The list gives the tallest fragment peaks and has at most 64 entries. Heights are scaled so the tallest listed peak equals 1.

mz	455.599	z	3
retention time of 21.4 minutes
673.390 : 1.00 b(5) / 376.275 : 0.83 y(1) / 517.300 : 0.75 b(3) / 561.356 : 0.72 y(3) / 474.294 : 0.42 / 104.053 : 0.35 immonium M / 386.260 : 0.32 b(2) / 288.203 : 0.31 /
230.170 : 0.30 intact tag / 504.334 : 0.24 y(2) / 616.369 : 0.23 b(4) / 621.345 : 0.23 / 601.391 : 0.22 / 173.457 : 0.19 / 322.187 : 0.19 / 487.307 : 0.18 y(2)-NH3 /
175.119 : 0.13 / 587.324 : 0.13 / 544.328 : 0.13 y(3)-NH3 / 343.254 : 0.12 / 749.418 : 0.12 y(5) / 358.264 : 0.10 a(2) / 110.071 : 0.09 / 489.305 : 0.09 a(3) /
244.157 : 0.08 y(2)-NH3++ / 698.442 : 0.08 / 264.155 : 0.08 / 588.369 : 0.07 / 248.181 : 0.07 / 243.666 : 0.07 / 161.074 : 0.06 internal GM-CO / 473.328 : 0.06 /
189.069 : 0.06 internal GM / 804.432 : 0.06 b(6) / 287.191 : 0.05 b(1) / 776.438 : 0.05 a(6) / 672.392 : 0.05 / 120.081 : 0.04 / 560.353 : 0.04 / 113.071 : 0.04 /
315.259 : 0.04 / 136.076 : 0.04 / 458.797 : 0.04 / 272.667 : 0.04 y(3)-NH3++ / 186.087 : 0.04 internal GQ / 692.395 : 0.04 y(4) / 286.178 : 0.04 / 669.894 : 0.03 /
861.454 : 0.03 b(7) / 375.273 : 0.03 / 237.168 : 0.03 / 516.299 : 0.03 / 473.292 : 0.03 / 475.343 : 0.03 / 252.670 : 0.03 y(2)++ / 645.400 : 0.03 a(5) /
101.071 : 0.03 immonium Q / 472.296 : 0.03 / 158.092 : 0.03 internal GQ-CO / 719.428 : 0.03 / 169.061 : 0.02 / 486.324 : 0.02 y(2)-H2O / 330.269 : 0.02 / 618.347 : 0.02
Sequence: (+229.16)-GVMVGMGQK(+229.16)
How sure: 99%
Calculated monoisotopic mass: 1363.7722 Da; Backbone bonds with an ion: 8 of 8; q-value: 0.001; Precursor neutral mass: 1363.775 Da

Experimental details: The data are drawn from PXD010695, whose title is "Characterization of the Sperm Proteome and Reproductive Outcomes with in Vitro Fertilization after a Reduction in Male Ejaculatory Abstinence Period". organism=Homo sapiens. Conditions of this sample: material: sperm from semen; clinical group: normal. Digestion: trypsin. For these measurements the instrument was Orbitrap Fusion and fragmentation was done by HCD.